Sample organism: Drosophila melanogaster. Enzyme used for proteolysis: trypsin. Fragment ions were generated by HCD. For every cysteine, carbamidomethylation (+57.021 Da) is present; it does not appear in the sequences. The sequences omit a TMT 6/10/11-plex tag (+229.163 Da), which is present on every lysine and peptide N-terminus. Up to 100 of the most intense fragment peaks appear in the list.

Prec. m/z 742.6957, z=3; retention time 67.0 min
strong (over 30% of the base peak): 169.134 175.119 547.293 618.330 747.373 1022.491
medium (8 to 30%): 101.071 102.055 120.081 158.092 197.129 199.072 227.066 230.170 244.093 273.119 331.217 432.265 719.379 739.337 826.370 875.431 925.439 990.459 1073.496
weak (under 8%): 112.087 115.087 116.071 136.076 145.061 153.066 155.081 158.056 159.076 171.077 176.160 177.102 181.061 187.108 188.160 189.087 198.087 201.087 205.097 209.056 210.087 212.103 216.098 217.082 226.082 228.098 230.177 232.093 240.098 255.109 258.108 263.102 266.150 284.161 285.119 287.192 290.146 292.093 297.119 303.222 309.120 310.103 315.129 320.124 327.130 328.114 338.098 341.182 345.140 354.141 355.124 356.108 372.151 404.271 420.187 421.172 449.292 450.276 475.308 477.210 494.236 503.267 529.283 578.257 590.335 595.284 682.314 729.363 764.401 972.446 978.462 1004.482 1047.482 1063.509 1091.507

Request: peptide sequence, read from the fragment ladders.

Precursor neutral mass is 2225.065 Da (m/z 742.6957, charge state 3+).

For the y series, read from the C-terminus and start from water plus a proton (19.018):
y1 175.119: +156.101 = R
y2 290.146: +115.027 = D
y4 494.236: +204.090 = a gap that may be F + G (this step gives no order)
y5 595.284: +101.048 = T
y6 682.314: +87.030 = S
y7 739.337: +57.023 = G
y8 826.370: +87.033 = S
y9 925.439: +99.069 = V
y10 1022.491: +97.052 = P
The gap from the last y ion to the whole peptide (MH+) is 1203.58, which corresponds to a gap (residues unknown)

b ions in order from the N-terminus, measured from a proton (1.007):
b1 331.217: +330.210 = T with the terminal +229.16
b2 432.265: +101.048 = T
b3 547.293: +115.028 = D
b4 618.330: +71.037 = A
b5 747.373: +129.043 = E
b6 875.431: +128.058 = Q
b7 990.459: +115.028 = D
b8 1091.507: +101.048 = T

The complement of y 1022.491 lies 113.08 from b 1091.507: L/I

Result: TTDAEQDTLPVSGST[gap 204.090]DR, incomplete where a mass is shown. Each L may be isoleucine.

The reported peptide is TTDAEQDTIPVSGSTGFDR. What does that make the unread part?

204.090 Da is GF, whose residues add up to 204.090.
The whole peptide comes to 2225.065 Da, against 2225.065 measured.

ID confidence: 0.99
Peak annotations:
ion	m/z
imm(Q)	101.07
imm(E)	102.06
imm(R-17)	112.09
imm(F)	120.08
SG internal	145.06
y1-17	158.09
TG internal	159.08
PV-28 internal	169.13
ST-18 internal	171.08
y1	175.12
GF-28 internal	177.10
VS internal	187.11
ST internal	189.09
PV internal	197.13
TD-18 internal	199.07
AE internal	201.09
GF internal	205.10
QD-28 internal	216.10
TD internal	217.08
cleaved tag	230.17
SGS internal	232.09
EQ-18 internal	240.10
QD internal	244.09
EQ internal	258.11
FD internal	263.10
PVS-18 internal	266.15
y2-17	273.12
PVS internal	284.16
y2	290.15
a1	303.22
GFD internal	320.12
QDT-18 internal	327.13
b1	331.22
PVSG internal	341.18
QDT internal	345.14
a2	404.27
y3-17	420.19
TGFD internal	421.17
b2	432.27
y4-17	477.21
y4	494.24
b3-18	529.28
b3	547.29
y5-17	578.26
a4	590.34
y5	595.28
b4	618.33
y6	682.31
a5	719.38
b5-18	729.36
y7	739.34
b5	747.37
y8	826.37
b6	875.43
y9	925.44
b7-18	972.45
b7	990.46
y10-18	1004.48
y10	1022.49
a8	1063.51
b8-18	1073.50
b8	1091.51